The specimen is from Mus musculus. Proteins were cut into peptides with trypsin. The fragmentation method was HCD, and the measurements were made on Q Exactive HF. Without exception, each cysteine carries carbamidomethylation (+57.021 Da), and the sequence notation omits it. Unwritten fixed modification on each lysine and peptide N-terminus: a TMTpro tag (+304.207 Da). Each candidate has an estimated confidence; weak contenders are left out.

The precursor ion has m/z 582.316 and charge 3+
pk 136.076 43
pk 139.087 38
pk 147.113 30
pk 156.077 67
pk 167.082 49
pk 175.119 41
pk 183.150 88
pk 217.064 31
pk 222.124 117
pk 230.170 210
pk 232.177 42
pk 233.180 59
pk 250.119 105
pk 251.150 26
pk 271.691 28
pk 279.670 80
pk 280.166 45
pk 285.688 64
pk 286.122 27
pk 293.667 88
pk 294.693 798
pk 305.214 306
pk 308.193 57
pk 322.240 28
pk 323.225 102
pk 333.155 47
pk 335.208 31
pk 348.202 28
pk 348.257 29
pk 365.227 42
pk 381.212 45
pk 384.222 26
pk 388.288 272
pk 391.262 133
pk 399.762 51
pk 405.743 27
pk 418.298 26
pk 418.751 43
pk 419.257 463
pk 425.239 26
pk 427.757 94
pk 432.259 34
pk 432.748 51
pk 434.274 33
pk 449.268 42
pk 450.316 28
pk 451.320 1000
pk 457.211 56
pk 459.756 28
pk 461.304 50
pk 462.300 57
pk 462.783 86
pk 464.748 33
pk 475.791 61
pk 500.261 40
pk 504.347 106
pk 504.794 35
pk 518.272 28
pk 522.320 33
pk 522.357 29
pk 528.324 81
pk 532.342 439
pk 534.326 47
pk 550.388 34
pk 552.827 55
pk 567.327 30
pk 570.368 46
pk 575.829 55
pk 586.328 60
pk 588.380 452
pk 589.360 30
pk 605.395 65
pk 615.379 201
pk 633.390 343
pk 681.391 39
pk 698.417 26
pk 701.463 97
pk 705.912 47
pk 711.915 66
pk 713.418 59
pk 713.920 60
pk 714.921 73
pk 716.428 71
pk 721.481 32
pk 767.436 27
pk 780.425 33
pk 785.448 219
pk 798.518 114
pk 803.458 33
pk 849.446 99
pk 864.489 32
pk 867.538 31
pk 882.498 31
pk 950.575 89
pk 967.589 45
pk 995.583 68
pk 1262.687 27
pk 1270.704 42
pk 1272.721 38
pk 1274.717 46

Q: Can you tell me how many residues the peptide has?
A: Length: 9 residues.

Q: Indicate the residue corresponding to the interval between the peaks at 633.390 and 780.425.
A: Taking the difference yields 147.035, in agreement with methionine (M) with oxidation, residue mass 147.035.

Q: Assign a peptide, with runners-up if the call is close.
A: NLTM(ox)S(ph)PLHK (0.99)

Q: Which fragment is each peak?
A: [(251.150, "internal LH"), (294.693, "y2^2+"), (305.214, "cleaved tag"), (348.202, "internal PLH"), (391.262, "a1"), (399.762, "y4^2+"), (419.257, "b1"), (434.274, "y5-98^2+"), (451.320, "y1"), (504.347, "a2"), (532.342, "b2"), (570.368, "y2-18"), (588.380, "y2"), (605.395, "a3"), (615.379, "b3-18"), (633.390, "b3"), (701.463, "y3"), (716.428, "b4-64"), (780.425, "b4"), (798.518, "y4"), (849.446, "b5-98"), (867.538, "y5-98"), (1262.687, "y8-64")]

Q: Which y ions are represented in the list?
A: y1, y2, y3 and y4.

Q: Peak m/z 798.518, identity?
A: The ion at m/z 798.518 is y4, corresponding to the last 4 residues (PLHK), charge 1+.

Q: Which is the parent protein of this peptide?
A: Histone-lysine N-methyltransferase 2D (Kmt2d, Q6PDK2), residues 1558 to 1566.